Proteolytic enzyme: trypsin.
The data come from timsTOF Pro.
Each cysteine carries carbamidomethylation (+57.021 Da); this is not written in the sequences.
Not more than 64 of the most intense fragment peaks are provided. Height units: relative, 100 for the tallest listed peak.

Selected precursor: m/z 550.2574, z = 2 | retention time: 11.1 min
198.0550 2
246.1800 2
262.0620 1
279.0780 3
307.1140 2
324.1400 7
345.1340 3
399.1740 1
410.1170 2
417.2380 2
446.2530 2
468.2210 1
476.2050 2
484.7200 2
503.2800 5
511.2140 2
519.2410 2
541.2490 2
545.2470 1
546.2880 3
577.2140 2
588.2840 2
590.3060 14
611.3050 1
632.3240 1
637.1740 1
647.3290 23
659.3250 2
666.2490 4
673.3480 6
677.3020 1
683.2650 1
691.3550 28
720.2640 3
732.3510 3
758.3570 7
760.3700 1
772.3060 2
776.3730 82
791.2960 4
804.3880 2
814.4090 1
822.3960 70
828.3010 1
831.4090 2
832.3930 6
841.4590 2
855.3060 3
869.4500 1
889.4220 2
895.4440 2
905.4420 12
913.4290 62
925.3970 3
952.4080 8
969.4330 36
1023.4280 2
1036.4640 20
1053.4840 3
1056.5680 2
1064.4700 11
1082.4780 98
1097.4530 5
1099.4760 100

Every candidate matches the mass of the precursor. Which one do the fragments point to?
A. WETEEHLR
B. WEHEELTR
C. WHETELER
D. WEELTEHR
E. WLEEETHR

C, that is, WHETELER.

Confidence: secure, 99%
Peak labels:
m/z 417.24: y3
m/z 546.29: y4
m/z 647.33: y5
m/z 776.37: y6
m/z 913.43: y7
m/z 324.14: b2
m/z 683.27: b5
m/z 925.40: b7
m/z 758.36: y6-H2O
m/z 895.44: y7-H2O
m/z 541.25: prec-H2O 2+
Likely co-fragmented peptide: MM[Oxidation]MTSGEAVK (2+, m/z 550.74): y2 246.18, b2 279.08, b3 410.12, y4 446.25, y5 503.28, y6 590.31, y7 691.36, y8 822.40, y9 969.43